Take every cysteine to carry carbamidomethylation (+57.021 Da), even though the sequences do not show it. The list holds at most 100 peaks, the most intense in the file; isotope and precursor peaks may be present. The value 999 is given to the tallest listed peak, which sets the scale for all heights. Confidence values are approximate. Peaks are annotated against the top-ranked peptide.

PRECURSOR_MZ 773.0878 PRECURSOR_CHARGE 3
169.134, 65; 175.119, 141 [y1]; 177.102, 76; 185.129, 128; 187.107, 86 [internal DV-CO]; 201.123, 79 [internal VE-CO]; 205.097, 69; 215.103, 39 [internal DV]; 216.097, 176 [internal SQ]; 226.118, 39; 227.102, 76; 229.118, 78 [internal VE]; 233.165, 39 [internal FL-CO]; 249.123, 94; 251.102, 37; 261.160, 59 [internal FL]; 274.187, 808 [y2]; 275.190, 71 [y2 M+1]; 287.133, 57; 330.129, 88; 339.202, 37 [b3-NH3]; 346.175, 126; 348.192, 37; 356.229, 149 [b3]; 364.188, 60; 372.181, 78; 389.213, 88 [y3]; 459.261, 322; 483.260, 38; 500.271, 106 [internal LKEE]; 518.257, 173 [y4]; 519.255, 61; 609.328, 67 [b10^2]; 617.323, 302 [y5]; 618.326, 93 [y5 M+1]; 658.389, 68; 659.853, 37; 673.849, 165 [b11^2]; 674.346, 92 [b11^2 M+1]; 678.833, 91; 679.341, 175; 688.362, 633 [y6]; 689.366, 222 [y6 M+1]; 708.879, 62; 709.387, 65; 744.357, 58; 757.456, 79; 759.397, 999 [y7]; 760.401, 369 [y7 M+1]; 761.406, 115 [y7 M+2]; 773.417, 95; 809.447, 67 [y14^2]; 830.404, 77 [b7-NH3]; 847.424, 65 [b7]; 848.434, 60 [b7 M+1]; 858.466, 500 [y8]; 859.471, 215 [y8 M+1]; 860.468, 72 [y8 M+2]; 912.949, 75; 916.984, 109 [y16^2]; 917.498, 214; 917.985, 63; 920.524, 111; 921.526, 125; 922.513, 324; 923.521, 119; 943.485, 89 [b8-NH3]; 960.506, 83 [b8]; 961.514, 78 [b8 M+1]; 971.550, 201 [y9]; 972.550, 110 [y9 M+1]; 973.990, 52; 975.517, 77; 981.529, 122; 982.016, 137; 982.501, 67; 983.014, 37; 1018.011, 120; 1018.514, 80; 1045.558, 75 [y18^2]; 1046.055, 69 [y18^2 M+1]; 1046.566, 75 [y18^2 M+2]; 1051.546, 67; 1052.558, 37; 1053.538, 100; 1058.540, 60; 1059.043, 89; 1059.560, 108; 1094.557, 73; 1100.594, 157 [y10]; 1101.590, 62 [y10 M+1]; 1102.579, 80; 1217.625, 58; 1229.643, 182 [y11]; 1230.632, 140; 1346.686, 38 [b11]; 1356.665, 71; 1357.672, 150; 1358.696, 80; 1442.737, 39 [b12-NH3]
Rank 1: [Carbamyl]-IAKESQFLKEELVAAVEDVR (high, 99%)
Monoisotopic mass: 2316.2325 Da
Mass error: +3.9 ppm
Source protein: Catenin alpha-1 (CTNNA1, P35221)
Measured neutral mass: 2316.242 Da

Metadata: The sample was obtained from Homo sapiens. The sample: strain: LoVo. The digestion used trypsin. Fragmentation | HCD.